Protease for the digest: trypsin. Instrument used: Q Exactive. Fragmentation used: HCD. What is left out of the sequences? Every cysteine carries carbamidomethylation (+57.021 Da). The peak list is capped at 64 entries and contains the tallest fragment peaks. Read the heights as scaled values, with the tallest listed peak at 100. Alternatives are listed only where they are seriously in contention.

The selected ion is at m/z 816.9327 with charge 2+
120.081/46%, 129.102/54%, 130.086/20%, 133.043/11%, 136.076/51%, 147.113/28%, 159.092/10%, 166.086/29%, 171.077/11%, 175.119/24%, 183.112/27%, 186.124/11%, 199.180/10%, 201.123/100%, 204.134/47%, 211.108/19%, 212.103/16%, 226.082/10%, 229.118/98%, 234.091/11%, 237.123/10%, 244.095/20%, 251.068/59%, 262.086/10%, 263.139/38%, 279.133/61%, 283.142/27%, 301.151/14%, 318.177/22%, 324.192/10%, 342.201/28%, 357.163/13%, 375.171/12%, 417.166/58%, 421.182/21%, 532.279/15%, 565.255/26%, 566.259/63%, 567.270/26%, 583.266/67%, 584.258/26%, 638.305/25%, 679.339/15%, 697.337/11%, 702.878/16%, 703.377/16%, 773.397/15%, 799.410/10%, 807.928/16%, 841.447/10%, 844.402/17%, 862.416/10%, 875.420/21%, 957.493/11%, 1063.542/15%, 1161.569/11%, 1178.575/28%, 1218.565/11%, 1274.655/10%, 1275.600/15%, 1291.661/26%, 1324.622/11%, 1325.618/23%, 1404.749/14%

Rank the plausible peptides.
EVIIDDRLPTYNGK (99%)

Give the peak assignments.
mz,ion
129.102,y(1)-H2O
130.086,y(1)-NH3
136.076,imm. Y
147.113,y(1)
186.124,y(2)-H2O
201.123,a(2)
204.134,y(2)
211.108,b(2)-H2O
229.118,b(2)
301.151,y(3)-NH3
318.177,y(3)
324.192,b(3)-H2O
342.201,b(3)
532.279,y(9)++
565.255,y(5)-NH3
679.339,y(6)
702.878,y(12)++
703.377,y(12)++ 13C
807.928,precursor-H2O++
841.447,b(7)
1063.542,y(9)
1178.575,y(10)
1291.661,y(11)
1404.749,y(12)

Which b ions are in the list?
b2, b3 and b7.

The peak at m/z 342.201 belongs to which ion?
That peak, m/z 342.201, is b(3): the first 3 residues (EVI), charge 1+.

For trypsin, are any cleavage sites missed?
1, after R7.

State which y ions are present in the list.
y1, y2, y3, y6, y9, y10, y11 and y12.